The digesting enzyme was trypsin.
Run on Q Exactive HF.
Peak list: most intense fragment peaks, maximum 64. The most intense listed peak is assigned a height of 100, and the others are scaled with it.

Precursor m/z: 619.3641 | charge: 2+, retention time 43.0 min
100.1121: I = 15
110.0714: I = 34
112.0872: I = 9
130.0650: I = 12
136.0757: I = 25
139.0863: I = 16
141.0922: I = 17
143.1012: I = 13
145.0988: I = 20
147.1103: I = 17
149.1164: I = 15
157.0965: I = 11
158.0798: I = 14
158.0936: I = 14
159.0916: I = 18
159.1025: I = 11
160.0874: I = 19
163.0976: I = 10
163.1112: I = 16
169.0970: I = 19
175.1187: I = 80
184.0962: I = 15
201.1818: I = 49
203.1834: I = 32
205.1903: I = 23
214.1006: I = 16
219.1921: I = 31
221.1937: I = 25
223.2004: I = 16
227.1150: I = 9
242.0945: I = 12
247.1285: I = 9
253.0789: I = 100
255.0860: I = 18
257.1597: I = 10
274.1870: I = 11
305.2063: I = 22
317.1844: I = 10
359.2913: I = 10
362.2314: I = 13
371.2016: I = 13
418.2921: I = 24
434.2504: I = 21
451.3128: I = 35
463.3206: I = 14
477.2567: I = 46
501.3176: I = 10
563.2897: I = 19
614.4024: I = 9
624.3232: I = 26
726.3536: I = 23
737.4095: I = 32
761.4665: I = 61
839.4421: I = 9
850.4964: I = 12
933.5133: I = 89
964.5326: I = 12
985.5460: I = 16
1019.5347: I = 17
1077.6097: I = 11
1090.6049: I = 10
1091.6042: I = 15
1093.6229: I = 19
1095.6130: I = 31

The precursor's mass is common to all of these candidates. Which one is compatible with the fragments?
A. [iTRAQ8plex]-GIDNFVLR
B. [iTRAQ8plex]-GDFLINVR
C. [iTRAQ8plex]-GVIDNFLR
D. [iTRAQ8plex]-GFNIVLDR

Final answer: B, [iTRAQ8plex]-GDFLINVR.

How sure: confident
Fragment ions:
175.1187 y1
274.1870 y2
501.3176 y4
614.4024 y5
761.4665 y6
362.2314 b1
477.2567 b2
624.3232 b3
737.4095 b4
850.4964 b5
964.5326 b6
158.0936 y1-NH3
257.1597 y2-NH3
371.2016 y3-NH3
112.0872 Imm-R-NH3